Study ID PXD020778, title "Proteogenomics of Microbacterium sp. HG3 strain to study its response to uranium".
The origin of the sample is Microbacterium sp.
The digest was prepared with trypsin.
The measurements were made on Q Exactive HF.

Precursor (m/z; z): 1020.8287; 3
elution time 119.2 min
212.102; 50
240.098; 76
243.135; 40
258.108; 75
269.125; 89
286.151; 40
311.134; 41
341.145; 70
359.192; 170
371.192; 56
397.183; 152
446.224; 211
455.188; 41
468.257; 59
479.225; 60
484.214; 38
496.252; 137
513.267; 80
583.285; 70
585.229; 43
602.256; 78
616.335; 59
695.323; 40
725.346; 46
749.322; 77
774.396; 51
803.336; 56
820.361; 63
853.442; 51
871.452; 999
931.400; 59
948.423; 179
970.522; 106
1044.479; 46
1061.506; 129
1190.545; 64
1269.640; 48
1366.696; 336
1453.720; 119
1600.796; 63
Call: NPENFFAQIEQAAFSPGNQVPGTGISPDK
Assignment confidence: 99%
Mods: none
Formula: C136H202N36O45
Precursor mass error: +0.6 ppm
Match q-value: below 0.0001
Observed mass: 3059.464 Da
Peak annotations:
212.102; 50 <b2>
240.098; 76 <int EQ-H2O>
243.135; 40 <int IE>
258.108; 75 <int EQ>
269.125; 89 <int PGN>
286.151; 40 <?>
311.134; 41 <?>
341.145; 70 <b3>
359.192; 170 <y3>
371.192; 56 <int QIE>
397.183; 152 <int PGNQ>
446.224; 211 <y4>
455.188; 41 <b4>
468.257; 59 <?>
479.225; 60 <?>
484.214; 38 <?>
496.252; 137 <int PGNQV>
513.267; 80 <int PGTGIS>
583.285; 70 <?>
585.229; 43 <b5-NH3>
602.256; 78 <b5>
616.335; 59 <y6>
695.323; 40 <?>
725.346; 46 <?>
749.322; 77 <b6>
774.396; 51 <y8>
803.336; 56 <b7-NH3>
820.361; 63 <b7>
853.442; 51 <y9-H2O>
871.452; 999 <y9>
931.400; 59 <b8-NH3>
948.423; 179 <b8>
970.522; 106 <y10>
1044.479; 46 <b9-NH3>
1061.506; 129 <b9>
1190.545; 64 <b10>
1269.640; 48 <y13>
1366.696; 336 <y14>
1453.720; 119 <y15>
1600.796; 63 <y16>